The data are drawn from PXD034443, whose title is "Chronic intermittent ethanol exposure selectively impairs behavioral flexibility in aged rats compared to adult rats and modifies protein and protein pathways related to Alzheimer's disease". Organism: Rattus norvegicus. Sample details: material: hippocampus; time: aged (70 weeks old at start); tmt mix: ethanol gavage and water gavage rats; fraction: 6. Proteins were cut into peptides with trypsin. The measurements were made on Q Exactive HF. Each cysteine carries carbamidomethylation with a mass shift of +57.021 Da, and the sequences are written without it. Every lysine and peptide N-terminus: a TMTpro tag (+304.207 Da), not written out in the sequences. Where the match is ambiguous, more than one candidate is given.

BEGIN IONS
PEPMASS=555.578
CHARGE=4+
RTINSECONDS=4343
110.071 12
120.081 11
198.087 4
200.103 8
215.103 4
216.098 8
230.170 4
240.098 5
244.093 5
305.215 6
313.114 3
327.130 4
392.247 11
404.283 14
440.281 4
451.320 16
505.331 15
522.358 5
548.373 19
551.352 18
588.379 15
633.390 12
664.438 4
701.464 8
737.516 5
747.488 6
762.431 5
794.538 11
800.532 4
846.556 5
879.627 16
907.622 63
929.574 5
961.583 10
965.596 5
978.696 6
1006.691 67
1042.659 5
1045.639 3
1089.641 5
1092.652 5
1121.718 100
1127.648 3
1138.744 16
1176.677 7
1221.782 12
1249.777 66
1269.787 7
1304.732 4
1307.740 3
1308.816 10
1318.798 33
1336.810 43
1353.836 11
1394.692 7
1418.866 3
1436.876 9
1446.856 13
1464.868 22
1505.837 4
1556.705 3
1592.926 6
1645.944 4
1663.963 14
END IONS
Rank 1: SIQESTGGIIEVLHK, probability 90%
Formula: C86[13C]14H169N21[15N]4O30 | Explained intensity: 14% | Bond coverage: 11 of 14 | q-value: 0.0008 | Protein's organism: Rattus norvegicus
Annotation: 451.320 y1; 588.379 y2; 701.464 y3; 800.532 y4; 929.574 y5; 1042.659 y6; 1269.787 y9; 392.247 b1; 505.331 b2; 633.390 b3; 762.431 b4; 110.071 immonium H; 305.215 whole tag